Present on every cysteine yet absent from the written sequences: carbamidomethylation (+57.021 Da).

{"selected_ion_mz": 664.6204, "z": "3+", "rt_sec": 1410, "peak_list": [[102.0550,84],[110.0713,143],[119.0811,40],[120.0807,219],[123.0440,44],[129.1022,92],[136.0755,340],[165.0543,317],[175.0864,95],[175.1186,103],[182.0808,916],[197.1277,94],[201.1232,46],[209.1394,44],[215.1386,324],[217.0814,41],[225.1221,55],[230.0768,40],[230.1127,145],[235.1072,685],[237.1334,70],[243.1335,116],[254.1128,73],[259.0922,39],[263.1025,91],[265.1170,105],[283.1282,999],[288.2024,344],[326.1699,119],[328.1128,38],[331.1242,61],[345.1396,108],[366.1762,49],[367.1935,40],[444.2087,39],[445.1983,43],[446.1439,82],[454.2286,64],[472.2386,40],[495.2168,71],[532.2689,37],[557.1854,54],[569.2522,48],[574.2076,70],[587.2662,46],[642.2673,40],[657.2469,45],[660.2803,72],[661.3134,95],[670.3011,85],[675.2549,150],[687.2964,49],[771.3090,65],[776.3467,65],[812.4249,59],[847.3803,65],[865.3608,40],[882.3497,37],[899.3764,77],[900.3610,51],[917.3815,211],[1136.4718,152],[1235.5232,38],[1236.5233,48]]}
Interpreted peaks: 175.1186 (y1); 288.2024 (y2); 532.2689 (y4); 661.3134 (y5); 776.3467 (y6); 847.3803 (y7); 1136.4718 (y10); 1235.5232 (y11); 263.1025 (b2); 900.3610 (b16-H2O++); 235.1072 (a2); 366.1762 (int(EVH)); 495.2168 (int(EEVH)); 102.0550 (immonium E); 110.0713 (immonium H); 120.0807 (immonium F); 1236.5233 (y11 iso1)
Best match: DFEEVHVSSN(+0.98)ADEEDIR, very strong
Mods: deamidation on N10; Chemical formula: C82H122N22O36; Theoretical neutral mass: 1990.8392 Da; Explained intensity: 29%; Source protein: Isocitrate dehydrogenase [NAD] subunit gamma, mitochondrial (IDH3G, P51553); Species: Homo sapiens; Observed mass: 1990.839 Da; Residues whose order the peaks leave open: D1-F2, E3-H6, S8-N10, E14-D15

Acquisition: Derived from Homo sapiens. Recorded for this sample: run type: fraction series; material: post-mortem brain tissue; clinical group: dementia; fraction: ERLIC fraction 19. The fragmentation method was HCD.